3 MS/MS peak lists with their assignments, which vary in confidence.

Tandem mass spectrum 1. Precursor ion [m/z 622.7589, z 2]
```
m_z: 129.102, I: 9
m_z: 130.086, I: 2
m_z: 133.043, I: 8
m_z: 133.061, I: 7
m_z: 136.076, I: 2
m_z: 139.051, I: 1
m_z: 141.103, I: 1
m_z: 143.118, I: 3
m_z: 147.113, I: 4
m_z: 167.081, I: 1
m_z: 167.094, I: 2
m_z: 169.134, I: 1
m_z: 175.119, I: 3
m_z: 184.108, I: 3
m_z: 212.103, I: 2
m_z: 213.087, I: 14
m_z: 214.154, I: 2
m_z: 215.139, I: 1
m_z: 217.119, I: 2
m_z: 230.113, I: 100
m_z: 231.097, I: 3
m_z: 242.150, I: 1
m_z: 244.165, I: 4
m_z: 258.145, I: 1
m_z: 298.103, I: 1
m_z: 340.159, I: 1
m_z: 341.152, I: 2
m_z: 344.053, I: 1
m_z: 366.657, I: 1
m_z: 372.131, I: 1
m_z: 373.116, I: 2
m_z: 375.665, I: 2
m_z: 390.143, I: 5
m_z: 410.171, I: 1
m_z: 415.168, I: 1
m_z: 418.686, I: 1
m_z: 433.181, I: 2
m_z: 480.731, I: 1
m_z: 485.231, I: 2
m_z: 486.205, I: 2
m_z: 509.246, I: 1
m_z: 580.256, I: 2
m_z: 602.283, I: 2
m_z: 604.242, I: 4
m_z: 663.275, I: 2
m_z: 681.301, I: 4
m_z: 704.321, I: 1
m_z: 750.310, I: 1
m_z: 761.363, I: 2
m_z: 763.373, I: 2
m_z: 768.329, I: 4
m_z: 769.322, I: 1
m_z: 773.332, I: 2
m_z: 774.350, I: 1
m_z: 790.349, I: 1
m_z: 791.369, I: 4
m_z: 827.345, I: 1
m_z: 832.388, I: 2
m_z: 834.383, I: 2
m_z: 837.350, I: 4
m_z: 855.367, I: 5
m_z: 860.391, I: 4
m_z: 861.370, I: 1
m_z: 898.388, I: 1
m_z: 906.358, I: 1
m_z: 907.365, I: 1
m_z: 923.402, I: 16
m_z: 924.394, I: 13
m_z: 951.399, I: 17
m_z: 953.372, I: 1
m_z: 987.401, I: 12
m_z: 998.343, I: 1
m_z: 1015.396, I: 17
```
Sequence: RM(ox)EFTSSC(cam)PN
Reliability: 99%
Modifications: oxidation on M2 and carbamidomethylation on C8
Monoisotopic mass: 1243.4962 Da
Cleavages seen: 7 of 9
Source protein: Beta-crystallin A3 (CRYBA1, P05813)
Stretches of unproven order: R1-E3
Peak labels: 133.043 Imm-C(cam), 133.061 y1, 212.103 y2-H2O, 213.087 y2-NH3, 230.113 y2, 341.152 b5++, 372.131 y3-H2O, 373.116 y3-NH3, 375.665 b6-H2O++, 390.143 y3, 433.181 b3, 580.256 b4, 681.301 b5, 768.329 b6, 791.369 b7-CH4SO, 837.350 b7-H2O, 855.367 b7, 951.399 b8-CH4SO, 987.401 a8, 1015.396 b8

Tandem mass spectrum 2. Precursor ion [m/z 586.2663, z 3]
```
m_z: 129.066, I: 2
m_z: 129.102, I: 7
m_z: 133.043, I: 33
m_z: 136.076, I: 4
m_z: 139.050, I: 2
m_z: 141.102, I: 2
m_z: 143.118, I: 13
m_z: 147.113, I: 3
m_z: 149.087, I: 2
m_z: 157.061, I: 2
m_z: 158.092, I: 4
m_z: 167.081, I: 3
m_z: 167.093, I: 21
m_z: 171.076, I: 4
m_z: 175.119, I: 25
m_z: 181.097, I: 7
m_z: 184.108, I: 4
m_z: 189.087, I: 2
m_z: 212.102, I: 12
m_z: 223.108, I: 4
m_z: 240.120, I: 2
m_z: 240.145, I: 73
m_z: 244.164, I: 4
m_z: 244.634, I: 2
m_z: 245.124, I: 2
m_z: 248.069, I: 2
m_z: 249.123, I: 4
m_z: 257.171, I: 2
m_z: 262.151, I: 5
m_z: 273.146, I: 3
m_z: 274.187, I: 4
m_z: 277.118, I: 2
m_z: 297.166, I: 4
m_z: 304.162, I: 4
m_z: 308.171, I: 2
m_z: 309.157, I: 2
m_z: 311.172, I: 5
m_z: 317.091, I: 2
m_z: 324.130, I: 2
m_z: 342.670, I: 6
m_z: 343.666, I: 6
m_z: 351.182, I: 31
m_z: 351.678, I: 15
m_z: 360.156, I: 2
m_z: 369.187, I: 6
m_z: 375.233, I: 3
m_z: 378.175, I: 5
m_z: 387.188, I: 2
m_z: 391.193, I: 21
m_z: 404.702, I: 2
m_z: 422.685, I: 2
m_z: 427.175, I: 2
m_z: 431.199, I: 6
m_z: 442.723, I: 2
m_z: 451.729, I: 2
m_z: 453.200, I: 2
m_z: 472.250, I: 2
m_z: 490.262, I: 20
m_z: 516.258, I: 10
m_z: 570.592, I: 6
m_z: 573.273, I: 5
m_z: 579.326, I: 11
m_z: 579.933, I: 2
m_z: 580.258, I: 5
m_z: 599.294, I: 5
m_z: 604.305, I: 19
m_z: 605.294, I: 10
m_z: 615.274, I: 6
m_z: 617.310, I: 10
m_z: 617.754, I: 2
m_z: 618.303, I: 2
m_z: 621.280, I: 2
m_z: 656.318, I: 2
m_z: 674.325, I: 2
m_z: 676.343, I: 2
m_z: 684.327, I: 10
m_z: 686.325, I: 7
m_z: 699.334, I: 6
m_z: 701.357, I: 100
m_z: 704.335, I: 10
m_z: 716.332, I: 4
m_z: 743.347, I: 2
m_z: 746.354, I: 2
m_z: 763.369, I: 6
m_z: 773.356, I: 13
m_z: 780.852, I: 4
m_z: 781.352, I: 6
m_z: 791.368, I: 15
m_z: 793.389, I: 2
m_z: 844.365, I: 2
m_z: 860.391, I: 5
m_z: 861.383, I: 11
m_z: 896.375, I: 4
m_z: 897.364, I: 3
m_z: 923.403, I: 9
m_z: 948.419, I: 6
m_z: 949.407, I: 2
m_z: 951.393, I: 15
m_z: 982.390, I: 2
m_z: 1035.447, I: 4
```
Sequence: (cam)-RMEFTSSC(cam)PNVSER
Reliability: 60%
Competing matches: RM(cam)EFTSSC(cam)PNVSER 10%; RME(cam)FTSSC(cam)PNVSER 5%; something else 25%
Peak labels for the leading candidate: 133.043 Imm-C(cam), 158.092 y1-NH3, 175.119 y1, 304.162 y2, 311.172 int PNV, 342.670 y6-NH3++, 351.182 y6++, 391.193 y3, 422.685 y7-NH3++, 431.199 y7++, 472.250 y4-H2O, 490.262 y4, 580.258 p-H2O+++, 604.305 y5, 621.280 b4, 684.327 y6-NH3, 701.357 y6, 844.365 y7-NH3, 861.383 y7, 948.419 y8, 1035.447 y9

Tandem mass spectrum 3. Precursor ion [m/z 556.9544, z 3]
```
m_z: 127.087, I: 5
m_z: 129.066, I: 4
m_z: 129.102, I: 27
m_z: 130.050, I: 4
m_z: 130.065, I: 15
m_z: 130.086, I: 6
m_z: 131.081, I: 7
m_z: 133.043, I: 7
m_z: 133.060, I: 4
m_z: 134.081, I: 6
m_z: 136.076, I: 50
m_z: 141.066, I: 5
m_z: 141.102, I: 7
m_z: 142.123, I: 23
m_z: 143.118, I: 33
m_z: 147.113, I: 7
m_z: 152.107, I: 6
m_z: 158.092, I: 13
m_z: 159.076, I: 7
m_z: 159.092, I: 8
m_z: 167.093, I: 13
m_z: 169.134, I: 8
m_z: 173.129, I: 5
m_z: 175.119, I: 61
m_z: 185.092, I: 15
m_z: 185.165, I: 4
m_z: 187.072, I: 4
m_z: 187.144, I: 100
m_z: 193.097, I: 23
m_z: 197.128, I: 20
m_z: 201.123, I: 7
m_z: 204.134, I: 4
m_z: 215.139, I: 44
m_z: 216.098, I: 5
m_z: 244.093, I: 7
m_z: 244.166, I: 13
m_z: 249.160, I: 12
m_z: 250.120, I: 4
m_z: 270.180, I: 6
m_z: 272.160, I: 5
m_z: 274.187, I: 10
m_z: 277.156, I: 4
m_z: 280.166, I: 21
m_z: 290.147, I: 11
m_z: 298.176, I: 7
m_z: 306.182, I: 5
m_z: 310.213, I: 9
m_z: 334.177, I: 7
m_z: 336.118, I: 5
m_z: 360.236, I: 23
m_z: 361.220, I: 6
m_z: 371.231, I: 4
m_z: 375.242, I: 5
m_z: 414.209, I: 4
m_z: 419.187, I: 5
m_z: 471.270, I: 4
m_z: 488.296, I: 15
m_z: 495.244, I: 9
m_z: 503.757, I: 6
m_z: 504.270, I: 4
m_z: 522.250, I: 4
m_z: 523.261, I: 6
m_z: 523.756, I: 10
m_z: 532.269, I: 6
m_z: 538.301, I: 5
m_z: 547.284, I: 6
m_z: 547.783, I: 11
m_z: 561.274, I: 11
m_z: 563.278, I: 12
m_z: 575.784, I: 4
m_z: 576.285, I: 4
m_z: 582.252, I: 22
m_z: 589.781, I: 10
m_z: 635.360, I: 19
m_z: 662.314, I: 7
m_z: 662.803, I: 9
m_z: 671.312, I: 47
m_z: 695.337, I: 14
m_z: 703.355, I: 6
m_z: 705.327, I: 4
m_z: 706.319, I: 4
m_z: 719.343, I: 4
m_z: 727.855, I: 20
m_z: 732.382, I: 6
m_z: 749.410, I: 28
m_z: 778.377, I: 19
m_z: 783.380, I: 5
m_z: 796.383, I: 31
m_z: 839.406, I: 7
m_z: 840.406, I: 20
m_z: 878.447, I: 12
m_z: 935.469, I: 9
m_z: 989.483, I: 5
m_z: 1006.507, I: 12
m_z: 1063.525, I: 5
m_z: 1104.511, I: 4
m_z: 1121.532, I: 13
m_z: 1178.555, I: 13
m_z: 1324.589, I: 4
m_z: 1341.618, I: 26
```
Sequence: ITIYD(cam)QENFQGKR
Reliability: 70%
Competing matches: something else 30%
Peak labels: 136.076 Imm-Y, 158.092 y1-NH3, 175.119 y1, 187.144 a2, 197.128 b2-H2O, 215.139 b2, 216.098 int EN-CO, 244.093 int EN, 249.160 int IY-CO, 277.156 int IY, 310.213 b3-H2O, 336.118 int YD(cam), 360.236 y3, 471.270 y4-NH3, 488.296 y4, 495.244 y8-NH3++, 503.757 y8++, 589.781 y9++, 635.360 y5, 662.314 y10-H2O++, 662.803 y10-NH3++, 671.312 y10++, 719.343 y11-NH3++, 727.855 y11++, 732.382 y6-NH3, 749.410 y6, 778.377 y12++, 878.447 y7, 989.483 y8-NH3, 1006.507 y8, 1178.555 y9, 1324.589 y10-NH3, 1341.618 y10

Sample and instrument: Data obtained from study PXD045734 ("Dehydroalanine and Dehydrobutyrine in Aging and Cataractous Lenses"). The sample was sourced from Homo sapiens. Experimental condition: material: lens fiber cells; extract: urea-insoluble fraction; lens region: inner nucleus. Digestion enzyme: trypsin. Setup: Q Exactive, HCD.